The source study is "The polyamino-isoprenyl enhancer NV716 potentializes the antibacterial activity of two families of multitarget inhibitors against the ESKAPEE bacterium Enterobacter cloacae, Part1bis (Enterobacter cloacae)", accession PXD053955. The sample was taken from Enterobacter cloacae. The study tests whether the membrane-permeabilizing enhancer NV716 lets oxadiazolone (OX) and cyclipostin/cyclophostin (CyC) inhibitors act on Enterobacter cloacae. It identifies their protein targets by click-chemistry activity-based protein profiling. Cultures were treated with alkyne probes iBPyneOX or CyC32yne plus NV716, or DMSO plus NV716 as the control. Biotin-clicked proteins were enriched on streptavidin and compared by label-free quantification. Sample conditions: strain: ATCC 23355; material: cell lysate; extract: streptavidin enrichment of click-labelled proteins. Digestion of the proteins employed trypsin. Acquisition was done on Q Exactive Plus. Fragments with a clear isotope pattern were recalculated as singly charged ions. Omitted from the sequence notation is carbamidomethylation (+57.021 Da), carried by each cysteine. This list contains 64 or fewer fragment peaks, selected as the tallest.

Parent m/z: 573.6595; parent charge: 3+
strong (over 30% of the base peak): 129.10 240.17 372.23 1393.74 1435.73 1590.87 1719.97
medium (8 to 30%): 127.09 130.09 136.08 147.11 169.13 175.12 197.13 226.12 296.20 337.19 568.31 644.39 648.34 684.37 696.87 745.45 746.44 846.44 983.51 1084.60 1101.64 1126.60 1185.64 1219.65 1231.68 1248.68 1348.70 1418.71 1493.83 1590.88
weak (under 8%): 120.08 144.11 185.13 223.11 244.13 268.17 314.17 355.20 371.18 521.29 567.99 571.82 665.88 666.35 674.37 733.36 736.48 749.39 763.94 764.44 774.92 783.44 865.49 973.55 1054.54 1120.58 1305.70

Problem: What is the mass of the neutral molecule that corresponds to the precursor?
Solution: Using (m/z − 1.00728) × 3, the mass is 1717.957 Da.

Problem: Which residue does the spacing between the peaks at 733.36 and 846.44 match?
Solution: The gap comes to 113.08. The residue that fits is leucine or isoleucine (L/I), residue mass 113.08.

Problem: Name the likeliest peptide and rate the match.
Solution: KPVVLQAHLDM(ox)VPQK, confident

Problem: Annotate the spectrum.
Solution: y1-18 at 129.10, y1-17 at 130.09, y1 at 147.11, internal PVV at 296.20, y3-17 at 355.20, y3 at 372.23, parent-17(3+) at 567.99, y11(2+) at 648.34, b12-17(2+) at 665.88, b12(2+) at 674.37, y6 at 733.36, b7 at 736.48, y7 at 846.44, y8 at 983.51, y9 at 1054.54, b10-17 at 1084.60, b10 at 1101.64, y11-64 at 1231.68, b11 at 1248.68, y13 at 1493.83, y14 at 1590.87

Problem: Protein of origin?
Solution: Cytosol non-specific dipeptidase (WP5S18C02_10140, A0A6S5JR56), residues 69 to 83 (not unique: other genes encoding it, 8).

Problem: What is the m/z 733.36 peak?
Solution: The ion y6 gives the peak at m/z 733.36; it corresponds to the last 6 residues (DMVPQK), charge 1+.

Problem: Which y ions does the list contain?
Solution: y1, y3, y6, y7, y8, y9, y11, y13 and y14.